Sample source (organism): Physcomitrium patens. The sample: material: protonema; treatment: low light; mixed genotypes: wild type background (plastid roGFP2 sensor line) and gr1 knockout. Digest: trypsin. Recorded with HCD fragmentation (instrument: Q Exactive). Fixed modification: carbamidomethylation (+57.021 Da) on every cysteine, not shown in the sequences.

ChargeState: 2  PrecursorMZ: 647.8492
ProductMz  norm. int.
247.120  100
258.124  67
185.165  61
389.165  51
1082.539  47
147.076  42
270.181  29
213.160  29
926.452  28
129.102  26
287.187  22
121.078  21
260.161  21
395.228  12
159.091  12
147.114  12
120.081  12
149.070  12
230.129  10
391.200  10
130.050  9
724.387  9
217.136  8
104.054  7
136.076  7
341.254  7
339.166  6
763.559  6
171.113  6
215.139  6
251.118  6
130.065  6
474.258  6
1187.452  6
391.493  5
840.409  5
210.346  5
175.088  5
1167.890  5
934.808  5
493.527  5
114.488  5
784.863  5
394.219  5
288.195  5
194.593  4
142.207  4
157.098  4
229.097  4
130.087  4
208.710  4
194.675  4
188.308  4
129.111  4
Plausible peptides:
1) VLGVSDESITFK [confident, 99%]
Modified residues: none; Molecular formula: C58H95N13O20; Calculated monoisotopic mass: 1293.6816 Da; Precursor mass error: +1.7 ppm; Backbone bonds with an ion: 6 of 11; Taxon: Physcomitrium patens
Assigned peaks: 120.08: imm F; 129.10: y(1)-H2O; 130.09: y(1)-NH3; 147.11: y(1); 185.17: a(2); 213.16: b(2); 270.18: b(3); 395.23: y(3); 724.39: y(6); 926.45: y(8); 1082.54: y(10)